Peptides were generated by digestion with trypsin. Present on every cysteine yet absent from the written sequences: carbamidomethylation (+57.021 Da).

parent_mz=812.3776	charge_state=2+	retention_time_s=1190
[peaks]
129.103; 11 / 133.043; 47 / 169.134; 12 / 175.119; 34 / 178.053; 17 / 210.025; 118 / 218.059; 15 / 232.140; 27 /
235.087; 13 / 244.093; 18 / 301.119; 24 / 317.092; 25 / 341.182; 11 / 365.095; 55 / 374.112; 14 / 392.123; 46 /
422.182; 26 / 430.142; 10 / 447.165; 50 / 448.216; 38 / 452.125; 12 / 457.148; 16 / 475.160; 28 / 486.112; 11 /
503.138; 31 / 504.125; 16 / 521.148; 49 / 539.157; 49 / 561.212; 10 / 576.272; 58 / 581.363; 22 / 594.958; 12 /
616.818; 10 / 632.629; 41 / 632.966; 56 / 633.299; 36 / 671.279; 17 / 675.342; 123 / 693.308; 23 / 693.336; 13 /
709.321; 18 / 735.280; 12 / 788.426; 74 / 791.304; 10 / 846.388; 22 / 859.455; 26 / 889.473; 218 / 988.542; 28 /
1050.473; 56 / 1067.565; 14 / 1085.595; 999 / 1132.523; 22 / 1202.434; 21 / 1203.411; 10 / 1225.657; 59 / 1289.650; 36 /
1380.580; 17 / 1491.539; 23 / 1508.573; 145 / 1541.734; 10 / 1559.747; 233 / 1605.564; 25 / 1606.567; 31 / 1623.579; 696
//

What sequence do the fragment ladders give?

Neutral precursor mass: 1622.741 Da, from m/z 812.3776 at charge 2+.

y ladder (C-terminus first), start = water + proton (19.018):
y1 175.119: +156.101 = R
y2 232.140: +57.021 = G
y4 448.216: +216.076 = tentatively D + T, or E + S, order unknown
y5 576.272: +128.056 = Q
y6 675.342: +99.070 = V
y7 788.426: +113.084 = L/I
y8 889.473: +101.047 = T
y9 988.542: +99.069 = V
y10 1085.595: +97.053 = P
y12 1289.650: +204.055 = tentatively G + M(+15.99), order unknown
Beyond the last y ion, up to the whole peptide (MH+): 334.10 = a stretch of undetermined residues

b ions, from the N-terminus, starting at a proton (1.007):
b? 392.123: +391.116 = a stretch of undetermined residues
b? 539.157: +147.034 = M(+15.99)
b? 735.280: +196.123 = tentatively P + V, order unknown

The complement of y 1289.650 lies 57.02 from b 392.123: G

What the steps support is [gap 334.10]GM[+15.9949]PVTLVQ[gap 216.076]GR; they leave the rest open. L is written for L/I.

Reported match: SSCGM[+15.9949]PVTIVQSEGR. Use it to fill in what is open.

SSC[+57.0215] weighs 334.095, for the gap of 334.10.
SE weighs 216.075, for the gap of 216.076.
Calculated mass 1622.739 Da; observed 1622.741 Da.

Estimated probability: 99%
Ions assigned:
y1 175.119
y2 232.140
y4 448.216
y5 576.272
y6 675.342
y7 788.426
y8 889.473
y9 988.542
y10 1085.595
y11^2 616.818
y12 1289.650
b4 392.123
b5 539.157
b7 735.280
y12-64 1225.657
b3-18 317.092
b4-18 374.112
b5-64 475.160
b5-18 521.148
b7-64 671.279
int(CG) 218.059
int(CGM[+15.9949]) 365.095
int(SCGM[+15.9949]) 452.125
immonium C(cam) 133.043